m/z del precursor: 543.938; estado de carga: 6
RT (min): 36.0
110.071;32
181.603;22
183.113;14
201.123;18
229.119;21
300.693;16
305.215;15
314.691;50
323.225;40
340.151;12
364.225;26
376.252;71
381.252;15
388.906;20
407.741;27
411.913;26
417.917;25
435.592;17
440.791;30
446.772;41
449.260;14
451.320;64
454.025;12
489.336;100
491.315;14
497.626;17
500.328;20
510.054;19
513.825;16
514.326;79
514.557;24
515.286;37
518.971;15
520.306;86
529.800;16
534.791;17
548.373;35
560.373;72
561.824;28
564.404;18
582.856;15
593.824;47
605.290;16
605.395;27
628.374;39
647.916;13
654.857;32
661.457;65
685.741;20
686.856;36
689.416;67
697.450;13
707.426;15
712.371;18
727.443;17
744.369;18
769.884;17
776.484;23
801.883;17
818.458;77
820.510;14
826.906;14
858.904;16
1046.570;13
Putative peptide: (tmtpro)-ALAEEVEVQDGPNDDGEM(ox)FMRPGK(tmtpro) - leaning, 75%; or (tmtpro)-ALAEEVEVQDGPNDDGEMFM(ox)RPGK(tmtpro) - doubtful, 25%
Species: Mus musculus
Measured neutral mass: 3257.584 Da
Peak labels (best match): 489.336 -> b2; 520.306 -> y6 2+; 818.458 -> b5; 560.373 -> b3; 376.252 -> b1; 689.416 -> b4; 451.320 -> y1; 593.824 -> y7 2+; 446.772 -> y5 2+; 686.856 -> y9 2+; 654.857 -> y9-CH4SO 2+; 561.824 -> y7-CH4SO 2+; 605.395 -> y3; 229.119 -> int. EV; 201.123 -> int. EV-CO; 744.369 -> y10 2+; 712.371 -> y10-CH4SO 2+; 769.884 -> y11-CH4SO 2+; 801.883 -> y11 2+; 858.904 -> y12 2+; 605.290 -> y13 3+; 305.215 -> tag ion; 381.252 -> y4 2+; 491.315 -> y2-NH3; 826.906 -> y12-CH4SO 2+; 1046.570 -> b7

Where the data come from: In terms of species, the sample is from Mus musculus. Reduction, alkylation, SP3 cleanup, trypsin/Lys-C digestion, TMTpro-16plex labelling, pooling, basic pH reverse-phase fractionation (24 fractions, 12 analysed), stage-tip desalting, LC-MS/MS on Orbitrap Eclipse. Sample details: multiplex: pooled TMTpro-16plex channels of mixed experimental conditions. The peptides result from digestion with trypsin. These are HCD spectra acquired on Orbitrap Eclipse.